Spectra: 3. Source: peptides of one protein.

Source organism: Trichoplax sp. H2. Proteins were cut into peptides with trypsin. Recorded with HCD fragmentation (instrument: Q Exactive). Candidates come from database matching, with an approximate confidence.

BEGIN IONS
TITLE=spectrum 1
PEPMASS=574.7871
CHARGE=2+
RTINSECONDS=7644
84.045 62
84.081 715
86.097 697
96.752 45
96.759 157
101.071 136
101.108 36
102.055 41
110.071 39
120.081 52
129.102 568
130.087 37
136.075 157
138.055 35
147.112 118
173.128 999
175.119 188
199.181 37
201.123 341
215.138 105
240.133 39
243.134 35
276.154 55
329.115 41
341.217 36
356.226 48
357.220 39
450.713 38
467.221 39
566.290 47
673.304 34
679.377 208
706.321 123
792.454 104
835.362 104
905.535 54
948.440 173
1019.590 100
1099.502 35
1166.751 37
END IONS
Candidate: TVLESLDDEK
Conf.: 99%
Assignments:
84.045: imm E-18
84.081: imm K-17
86.097: imm L/I
101.108: imm K
102.055: imm E
129.102: y_1-18
130.087: y_1-17
147.112: y_1
173.128: a_2
201.123: b_2
215.138: int. LE-28
243.134: int. LE
276.154: y_2
706.321: y_6
835.362: y_7
948.440: y_8

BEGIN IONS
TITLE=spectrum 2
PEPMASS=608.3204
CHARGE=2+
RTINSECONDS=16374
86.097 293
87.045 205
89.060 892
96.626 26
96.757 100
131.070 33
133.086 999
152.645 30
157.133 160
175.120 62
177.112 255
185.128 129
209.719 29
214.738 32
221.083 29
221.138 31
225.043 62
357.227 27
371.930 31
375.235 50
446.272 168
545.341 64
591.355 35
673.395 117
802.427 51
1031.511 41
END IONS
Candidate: LADNEQVASLR
Conf.: 99%
Assignments:
86.097: imm L/I
157.133: a_2
175.120: y_1
185.128: b_2
357.227: y_3-18
375.235: y_3
446.272: y_4
545.341: y_5
673.395: y_6
1031.511: y_9

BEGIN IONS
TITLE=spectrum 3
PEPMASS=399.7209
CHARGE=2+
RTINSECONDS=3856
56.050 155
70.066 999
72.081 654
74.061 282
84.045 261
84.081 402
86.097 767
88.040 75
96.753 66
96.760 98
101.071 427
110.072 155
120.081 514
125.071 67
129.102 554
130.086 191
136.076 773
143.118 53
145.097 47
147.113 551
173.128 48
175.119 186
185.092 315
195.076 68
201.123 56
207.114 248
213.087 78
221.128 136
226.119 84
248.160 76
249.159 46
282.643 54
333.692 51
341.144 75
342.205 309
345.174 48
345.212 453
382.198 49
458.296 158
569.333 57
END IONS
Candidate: DPQIPTK
Conf.: 99%
Assignments:
70.066: imm P
74.061: imm T
84.045: imm Q-17
84.081: imm K-17
86.097: imm L/I
88.040: a_1
101.071: imm Q
129.102: y_1-18
130.086: y_1-17
147.113: y_1
185.092: a_2
195.076: b_2-18
213.087: b_2
226.119: int. PQ
248.160: y_2
333.692: y_6-17^2
341.144: b_3
342.205: y_6^2
345.212: y_3
458.296: y_4
569.333: y_5-17

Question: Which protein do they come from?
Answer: MAGUK p55 subfamily member 2 (TRIADDRAFT_63748, B3RRY4, Trichoplax adhaerens).

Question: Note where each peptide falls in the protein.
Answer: TVLESLDDEK (35-44), LADNEQVASLR (45-55), DPQIPTK (254-260).

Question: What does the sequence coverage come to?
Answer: Covered residues: 28/557 (5%).